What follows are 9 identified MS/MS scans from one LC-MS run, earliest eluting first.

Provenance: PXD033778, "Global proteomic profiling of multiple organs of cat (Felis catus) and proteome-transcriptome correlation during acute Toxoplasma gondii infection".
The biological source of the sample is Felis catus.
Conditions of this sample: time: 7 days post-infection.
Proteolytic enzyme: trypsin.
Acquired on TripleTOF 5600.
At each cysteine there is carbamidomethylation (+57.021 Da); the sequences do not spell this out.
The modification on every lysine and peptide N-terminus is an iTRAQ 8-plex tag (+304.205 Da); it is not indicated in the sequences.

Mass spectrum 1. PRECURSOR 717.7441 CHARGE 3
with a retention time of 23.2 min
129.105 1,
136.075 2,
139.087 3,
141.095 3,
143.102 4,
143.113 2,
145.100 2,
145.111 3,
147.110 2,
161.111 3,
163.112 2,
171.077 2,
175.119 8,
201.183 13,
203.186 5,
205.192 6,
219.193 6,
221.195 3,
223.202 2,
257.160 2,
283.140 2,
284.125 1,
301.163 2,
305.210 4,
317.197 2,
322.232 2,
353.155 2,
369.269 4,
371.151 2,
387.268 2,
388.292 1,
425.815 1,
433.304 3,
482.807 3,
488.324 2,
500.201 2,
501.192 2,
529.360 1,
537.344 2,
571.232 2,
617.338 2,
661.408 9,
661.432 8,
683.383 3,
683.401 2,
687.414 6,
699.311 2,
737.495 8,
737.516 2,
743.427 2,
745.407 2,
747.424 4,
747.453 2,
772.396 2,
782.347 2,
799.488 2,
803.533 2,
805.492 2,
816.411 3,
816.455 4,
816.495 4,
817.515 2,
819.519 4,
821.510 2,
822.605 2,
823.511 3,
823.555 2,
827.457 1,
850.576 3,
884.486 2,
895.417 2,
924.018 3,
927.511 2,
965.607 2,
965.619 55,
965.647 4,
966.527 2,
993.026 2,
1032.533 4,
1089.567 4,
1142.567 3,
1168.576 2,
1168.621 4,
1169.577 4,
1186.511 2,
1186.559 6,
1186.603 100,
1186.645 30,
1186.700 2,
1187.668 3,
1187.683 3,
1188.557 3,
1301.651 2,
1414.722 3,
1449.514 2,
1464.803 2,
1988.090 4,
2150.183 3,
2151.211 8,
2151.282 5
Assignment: KLDPGSEEAQTLVR
Conf.: high
Order not fixed by the main ion series: S6-E7, A9-Q10, L12-V13
Annotation: 175.119: y1, 387.268: y3, 488.324: y4, 687.414: y6, 816.455: y7, 1032.533: y9, 1089.567: y10, 1186.603: y11, 1301.651: y12, 1414.722: y13, 737.516: b1, 965.619: b3, 1464.803: b8, 257.160: y2-NH3, 1168.576: y11-H2O, 1169.577: y11-NH3, 822.605: a2, 2151.211: precursor, 500.201: int. PGSEE, 571.232: int. PGSEEA

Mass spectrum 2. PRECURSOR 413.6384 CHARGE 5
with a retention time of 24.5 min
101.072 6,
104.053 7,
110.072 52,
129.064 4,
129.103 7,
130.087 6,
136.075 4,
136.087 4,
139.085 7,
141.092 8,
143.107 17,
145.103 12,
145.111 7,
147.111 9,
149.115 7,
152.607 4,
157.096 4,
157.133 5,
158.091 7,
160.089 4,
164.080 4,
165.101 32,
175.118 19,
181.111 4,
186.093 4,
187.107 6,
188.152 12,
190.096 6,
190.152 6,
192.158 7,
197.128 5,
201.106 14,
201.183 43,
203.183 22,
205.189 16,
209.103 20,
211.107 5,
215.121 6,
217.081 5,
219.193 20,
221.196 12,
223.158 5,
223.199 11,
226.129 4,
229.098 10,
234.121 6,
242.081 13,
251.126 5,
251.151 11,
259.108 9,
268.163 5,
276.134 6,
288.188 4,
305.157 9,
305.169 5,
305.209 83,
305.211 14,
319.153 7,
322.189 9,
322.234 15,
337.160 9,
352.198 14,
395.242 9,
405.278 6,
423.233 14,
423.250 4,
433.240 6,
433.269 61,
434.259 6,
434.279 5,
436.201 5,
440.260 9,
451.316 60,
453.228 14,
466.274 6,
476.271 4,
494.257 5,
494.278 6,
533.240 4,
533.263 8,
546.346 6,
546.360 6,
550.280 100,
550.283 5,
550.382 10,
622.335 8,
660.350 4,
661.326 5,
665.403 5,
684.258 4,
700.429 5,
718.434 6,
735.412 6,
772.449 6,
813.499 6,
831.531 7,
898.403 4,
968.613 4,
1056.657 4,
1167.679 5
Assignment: QIATLHAQMTDVK
Conf.: high
Protein: Myosin-9 (MYH9, A0ABI7YXZ1); Protein's organism: Felis catus; Order not fixed by the main ion series: A3-T4, H6-Q8, M9-T10
Annotation: 451.316: y1, 550.382: y2, 665.403: y3, 433.269: b1, 546.360: b2, 718.434: b4, 831.531: b5, 1167.679: b8, 700.429: b4-H2O, 813.499: b5-H2O, 405.278: a1, 337.160: int. HAQ, 352.198: int. TLH, 423.233: int. ATLH, 101.072: imm. Q, 104.053: imm. M, 110.072: imm. H, 305.211: tag ion

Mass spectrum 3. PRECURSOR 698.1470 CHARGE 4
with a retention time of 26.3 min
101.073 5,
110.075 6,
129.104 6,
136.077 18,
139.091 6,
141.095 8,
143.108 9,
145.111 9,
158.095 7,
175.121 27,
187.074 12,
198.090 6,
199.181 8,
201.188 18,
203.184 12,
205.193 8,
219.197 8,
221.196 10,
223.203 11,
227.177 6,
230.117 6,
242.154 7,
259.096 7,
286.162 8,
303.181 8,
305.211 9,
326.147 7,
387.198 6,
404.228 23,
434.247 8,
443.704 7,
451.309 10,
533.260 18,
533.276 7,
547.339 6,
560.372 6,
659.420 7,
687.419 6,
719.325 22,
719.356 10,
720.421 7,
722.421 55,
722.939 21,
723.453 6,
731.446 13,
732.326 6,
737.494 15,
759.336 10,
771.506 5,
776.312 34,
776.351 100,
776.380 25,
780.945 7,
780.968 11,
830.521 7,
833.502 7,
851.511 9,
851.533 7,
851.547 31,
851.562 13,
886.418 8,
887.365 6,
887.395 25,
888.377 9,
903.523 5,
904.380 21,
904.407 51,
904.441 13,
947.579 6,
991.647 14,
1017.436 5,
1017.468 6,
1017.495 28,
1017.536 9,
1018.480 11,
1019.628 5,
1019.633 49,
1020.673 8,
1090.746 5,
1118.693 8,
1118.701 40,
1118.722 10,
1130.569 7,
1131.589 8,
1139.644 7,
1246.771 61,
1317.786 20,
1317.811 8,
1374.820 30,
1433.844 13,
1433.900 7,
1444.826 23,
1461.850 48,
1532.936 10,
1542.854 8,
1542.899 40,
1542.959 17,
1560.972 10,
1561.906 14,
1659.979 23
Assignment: KNPAVQAGSVVLLQGGEETQR
Conf.: high
Protein: Xaa-Pro dipeptidase (PEPD, A0ABI7X4S9); Protein's organism: Felis catus; Order not fixed by the main ion series: K1-N2, P3-A4, G16-E17
Annotation: 175.121: y1, 303.181: y2, 404.228: y3, 533.260: y4, 719.325: y6, 776.351: y7, 904.407: y8, 1017.495: y9, 1130.569: y10, 851.562: b2, 1019.633: b4, 1118.722: b5, 1246.771: b6, 1317.811: b7, 659.420: b7 2+, 1374.820: b8, 1461.850: b9, 731.446: b9 2+, 780.968: b10 2+, 1659.979: b11, 158.095: y1-NH3, 387.198: y3-NH3, 759.336: y7-NH3, 886.418: y8-H2O, 887.395: y8-NH3, 443.704: y8-H2O 2+, 1444.826: b9-NH3, 722.421: b9-H2O 2+, 1542.899: b10-H2O, 991.647: a4, 199.181: int. LL-CO, 227.177: int. LL, 305.211: tag ion

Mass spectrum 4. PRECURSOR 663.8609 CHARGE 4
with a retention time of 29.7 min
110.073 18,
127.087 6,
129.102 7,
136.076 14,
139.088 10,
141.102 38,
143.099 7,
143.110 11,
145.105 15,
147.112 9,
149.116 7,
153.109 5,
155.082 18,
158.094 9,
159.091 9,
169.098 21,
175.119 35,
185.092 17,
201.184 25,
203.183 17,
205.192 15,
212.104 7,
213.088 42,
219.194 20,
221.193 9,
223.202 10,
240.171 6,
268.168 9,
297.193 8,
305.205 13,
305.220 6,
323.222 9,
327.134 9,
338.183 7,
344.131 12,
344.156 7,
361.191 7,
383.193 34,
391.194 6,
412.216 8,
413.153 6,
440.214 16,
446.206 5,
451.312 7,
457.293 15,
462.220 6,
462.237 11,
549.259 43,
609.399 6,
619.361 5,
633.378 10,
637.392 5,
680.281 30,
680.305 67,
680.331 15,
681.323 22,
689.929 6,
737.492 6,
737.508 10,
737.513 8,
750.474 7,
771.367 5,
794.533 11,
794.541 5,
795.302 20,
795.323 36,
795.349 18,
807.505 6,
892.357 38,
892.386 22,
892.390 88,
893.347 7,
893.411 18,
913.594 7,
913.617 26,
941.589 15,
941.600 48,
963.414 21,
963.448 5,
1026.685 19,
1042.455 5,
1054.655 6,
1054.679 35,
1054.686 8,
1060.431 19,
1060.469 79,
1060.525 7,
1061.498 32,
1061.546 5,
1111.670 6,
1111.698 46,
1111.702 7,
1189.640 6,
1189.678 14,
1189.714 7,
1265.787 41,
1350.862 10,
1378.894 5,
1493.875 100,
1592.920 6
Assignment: KGFIGPGIDVPAPDMSTGER
Conf.: high
Protein: Glutamate dehydrogenase 1, mitochondrial (GLUD1, A0ABI7WMV6); Protein's organism: Felis catus; Order not fixed by the main ion series: P6-G7, T17-E19
Annotation: 175.119: y1, 462.237: y4, 549.259: y5, 680.305: y6, 795.323: y7, 892.386: y8, 963.414: y9, 1060.469: y10, 771.367: y15 2+, 737.513: b1, 794.533: b2, 941.600: b3, 1054.686: b4, 1111.702: b5, 1265.787: b7, 689.929: b8 2+, 1493.875: b9, 158.094: y1-NH3, 344.156: y3-NH3, 1042.455: y10-H2O, 913.617: a3, 1026.685: a4, 212.104: int. GPG, 383.193: int. PGID

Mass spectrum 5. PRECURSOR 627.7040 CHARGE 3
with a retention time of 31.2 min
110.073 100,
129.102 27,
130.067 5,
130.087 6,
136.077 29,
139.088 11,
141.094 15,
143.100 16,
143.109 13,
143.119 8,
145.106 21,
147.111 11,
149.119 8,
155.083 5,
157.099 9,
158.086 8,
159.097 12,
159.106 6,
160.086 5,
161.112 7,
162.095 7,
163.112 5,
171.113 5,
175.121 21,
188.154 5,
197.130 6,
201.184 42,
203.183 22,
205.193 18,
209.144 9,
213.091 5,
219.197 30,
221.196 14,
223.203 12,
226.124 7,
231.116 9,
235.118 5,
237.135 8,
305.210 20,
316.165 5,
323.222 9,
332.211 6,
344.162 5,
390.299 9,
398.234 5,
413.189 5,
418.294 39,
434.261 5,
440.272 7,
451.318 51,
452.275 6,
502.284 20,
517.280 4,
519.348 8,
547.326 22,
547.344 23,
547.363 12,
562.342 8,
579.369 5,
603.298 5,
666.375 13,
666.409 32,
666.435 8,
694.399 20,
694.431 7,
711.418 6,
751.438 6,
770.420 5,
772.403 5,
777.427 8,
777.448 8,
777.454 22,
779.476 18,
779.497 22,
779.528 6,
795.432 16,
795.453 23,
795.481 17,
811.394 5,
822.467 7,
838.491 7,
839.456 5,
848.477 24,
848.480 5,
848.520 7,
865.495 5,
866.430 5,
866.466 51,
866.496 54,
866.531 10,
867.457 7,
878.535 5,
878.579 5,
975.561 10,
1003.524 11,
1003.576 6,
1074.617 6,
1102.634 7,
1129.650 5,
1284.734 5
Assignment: LEFTAHVLSQK
Conf.: high
Protein: Olfactomedin-like domain-containing protein (OLFM4, A0ABI7YQ45); Protein's organism: Felis catus; Order not fixed by the main ion series: none
Annotation: 451.318: y1, 579.369: y2, 666.409: y3, 779.497: y4, 418.294: b1, 547.344: b2, 694.399: b3, 795.453: b4, 866.496: b5, 502.284: b6 2+, 1102.634: b7, 562.342: y2-NH3, 777.448: b4-H2O, 848.480: b5-H2O, 1284.734: b9-H2O, 390.299: a1, 519.348: a2, 110.073: imm. H

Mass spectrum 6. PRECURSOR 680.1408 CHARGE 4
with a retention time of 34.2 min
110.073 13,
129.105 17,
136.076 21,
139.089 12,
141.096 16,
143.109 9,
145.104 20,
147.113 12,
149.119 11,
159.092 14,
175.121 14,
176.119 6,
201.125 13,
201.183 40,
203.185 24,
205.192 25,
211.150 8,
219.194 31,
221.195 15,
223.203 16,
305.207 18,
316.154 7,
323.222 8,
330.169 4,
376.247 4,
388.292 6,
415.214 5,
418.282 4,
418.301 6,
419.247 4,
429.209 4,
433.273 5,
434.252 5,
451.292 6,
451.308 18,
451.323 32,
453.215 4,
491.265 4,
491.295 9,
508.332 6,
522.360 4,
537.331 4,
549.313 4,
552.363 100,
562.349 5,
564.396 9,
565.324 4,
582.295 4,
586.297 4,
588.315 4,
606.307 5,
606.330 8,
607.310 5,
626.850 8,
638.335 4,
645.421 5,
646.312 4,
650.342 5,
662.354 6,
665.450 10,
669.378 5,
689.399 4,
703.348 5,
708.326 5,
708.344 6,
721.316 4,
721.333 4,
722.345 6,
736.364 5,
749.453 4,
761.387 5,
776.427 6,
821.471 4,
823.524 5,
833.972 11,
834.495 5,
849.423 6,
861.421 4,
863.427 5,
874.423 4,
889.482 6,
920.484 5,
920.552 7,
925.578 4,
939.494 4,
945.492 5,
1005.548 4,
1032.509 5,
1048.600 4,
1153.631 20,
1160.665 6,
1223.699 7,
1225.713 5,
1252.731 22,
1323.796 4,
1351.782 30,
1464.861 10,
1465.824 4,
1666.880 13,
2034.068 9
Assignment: WDDKVVISDIDGTITK
Conf.: high
Protein: phosphatidate phosphatase (LPIN3, A0ABI7Z797); Protein's organism: Felis catus; Order not fixed by the main ion series: S8-D9, I10-D11, G12-T13
Annotation: 451.323: y1, 552.363: y2, 665.450: y3, 823.524: y5, 1465.824: y11, 491.295: b1, 606.330: b2, 721.333: b3, 1153.631: b4, 1252.731: b5, 626.850: b5 2+, 1351.782: b6, 1464.861: b7, 833.972: b9 2+, 920.552: y6-H2O, 588.315: b2-H2O, 703.348: b3-H2O, 939.494: b11-NH3 2+, 1323.796: a6, 159.092: imm. W

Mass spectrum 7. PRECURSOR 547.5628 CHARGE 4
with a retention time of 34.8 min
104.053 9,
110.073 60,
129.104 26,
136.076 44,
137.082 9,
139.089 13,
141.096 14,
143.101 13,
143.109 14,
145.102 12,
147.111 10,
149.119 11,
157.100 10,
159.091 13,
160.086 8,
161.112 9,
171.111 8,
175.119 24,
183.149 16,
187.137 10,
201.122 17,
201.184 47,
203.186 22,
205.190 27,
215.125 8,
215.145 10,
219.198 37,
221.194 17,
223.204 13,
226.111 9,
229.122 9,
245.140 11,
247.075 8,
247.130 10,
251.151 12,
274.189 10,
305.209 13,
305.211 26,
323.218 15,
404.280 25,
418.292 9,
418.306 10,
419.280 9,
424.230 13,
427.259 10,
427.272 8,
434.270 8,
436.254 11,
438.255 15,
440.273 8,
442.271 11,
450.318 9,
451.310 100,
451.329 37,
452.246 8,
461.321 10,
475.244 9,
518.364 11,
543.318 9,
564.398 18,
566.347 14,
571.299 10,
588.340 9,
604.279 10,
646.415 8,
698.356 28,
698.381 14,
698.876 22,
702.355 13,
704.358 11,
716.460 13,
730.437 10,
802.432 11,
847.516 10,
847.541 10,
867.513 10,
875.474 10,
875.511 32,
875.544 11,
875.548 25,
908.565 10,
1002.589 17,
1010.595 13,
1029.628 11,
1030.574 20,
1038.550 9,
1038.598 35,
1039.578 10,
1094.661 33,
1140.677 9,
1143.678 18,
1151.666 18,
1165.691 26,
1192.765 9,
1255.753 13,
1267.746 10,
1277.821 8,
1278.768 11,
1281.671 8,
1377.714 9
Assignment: RATLEYLEDIDLK
Conf.: fairly high
Protein: Peroxiredoxin-like 2A (PRXL2A, A0ABI7Z931); Protein's organism: Felis catus; Order not fixed by the main ion series: A2-E5, E8-D9, I10-D11
Annotation: 451.310: y1, 564.398: y2, 461.321: b1, 875.511: b5, 438.255: b5 2+, 1038.598: b6, 1151.666: b7, 698.381: b9 2+, 274.189: y2-NH3 2+, 1377.714: b9-H2O, 543.318: precursor-NH3 4+, 136.076: imm. Y, 305.211: tag ion

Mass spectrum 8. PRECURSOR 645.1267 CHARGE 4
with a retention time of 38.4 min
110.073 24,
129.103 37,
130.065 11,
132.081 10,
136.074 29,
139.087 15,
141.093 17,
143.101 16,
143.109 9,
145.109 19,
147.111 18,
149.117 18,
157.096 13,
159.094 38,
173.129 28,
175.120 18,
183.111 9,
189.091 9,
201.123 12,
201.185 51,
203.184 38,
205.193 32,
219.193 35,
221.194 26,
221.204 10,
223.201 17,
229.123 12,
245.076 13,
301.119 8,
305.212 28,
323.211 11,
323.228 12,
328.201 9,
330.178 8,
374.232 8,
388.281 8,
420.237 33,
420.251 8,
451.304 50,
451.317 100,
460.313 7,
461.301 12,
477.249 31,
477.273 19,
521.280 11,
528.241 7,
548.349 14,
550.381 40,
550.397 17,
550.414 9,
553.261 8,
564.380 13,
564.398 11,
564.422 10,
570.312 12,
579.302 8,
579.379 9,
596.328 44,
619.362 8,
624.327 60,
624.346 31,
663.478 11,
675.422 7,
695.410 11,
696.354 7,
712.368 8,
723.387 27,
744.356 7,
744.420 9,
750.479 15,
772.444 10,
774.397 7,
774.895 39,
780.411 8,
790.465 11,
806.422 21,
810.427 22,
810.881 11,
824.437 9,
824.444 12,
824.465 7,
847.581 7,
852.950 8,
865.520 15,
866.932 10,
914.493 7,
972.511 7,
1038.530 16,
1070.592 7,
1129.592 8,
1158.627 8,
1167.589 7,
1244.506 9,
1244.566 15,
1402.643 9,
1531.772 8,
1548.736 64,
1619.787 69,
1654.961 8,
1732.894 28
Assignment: DGFVTVDELKDWIK
Conf.: fairly high
Protein: Calumenin (CALU, A0ABI7WYV0); Protein's organism: Felis catus; Order not fixed by the main ion series: G2-F3, L9-K10
Annotation: 451.317: y1, 564.398: y2, 750.479: y3, 865.520: y4, 1654.961: y8, 420.237: b1, 624.327: b3, 723.387: b4, 824.444: b5, 1038.530: b7, 1167.589: b8, 914.493: b11 2+, 806.422: b5-H2O, 596.328: a3, 159.094: imm. W, 305.212: tag ion

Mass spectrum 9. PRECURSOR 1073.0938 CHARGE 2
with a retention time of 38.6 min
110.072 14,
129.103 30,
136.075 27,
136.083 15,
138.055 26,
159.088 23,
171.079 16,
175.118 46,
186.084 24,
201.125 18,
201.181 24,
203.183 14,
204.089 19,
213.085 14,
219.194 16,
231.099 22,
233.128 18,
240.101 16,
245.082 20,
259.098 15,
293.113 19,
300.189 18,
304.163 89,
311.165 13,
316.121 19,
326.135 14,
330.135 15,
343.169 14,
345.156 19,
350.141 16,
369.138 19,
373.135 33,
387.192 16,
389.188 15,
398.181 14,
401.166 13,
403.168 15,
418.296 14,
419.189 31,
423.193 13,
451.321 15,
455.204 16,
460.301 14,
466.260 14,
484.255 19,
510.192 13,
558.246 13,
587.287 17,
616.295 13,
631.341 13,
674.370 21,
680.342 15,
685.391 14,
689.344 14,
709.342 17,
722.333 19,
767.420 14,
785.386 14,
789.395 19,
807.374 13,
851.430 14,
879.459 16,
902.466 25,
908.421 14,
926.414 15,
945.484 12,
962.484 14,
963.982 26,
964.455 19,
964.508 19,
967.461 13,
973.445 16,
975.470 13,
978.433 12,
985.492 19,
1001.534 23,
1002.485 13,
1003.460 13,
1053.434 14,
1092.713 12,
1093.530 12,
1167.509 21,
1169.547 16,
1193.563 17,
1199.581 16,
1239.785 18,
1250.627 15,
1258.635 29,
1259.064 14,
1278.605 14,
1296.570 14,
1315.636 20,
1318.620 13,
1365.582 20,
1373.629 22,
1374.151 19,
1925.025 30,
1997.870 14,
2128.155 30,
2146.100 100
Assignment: LKEIFMQVEDER
Conf.: fairly high
Protein: Myosin heavy chain 10 (MYH10, A0ABI7Z1Y0); Protein's organism: Felis catus; Order not fixed by the main ion series: K2-I4, M6-E9
Annotation: 175.118: y1, 304.163: y2, 419.189: y3, 418.296: b1, 1092.713: b4, 1239.785: b5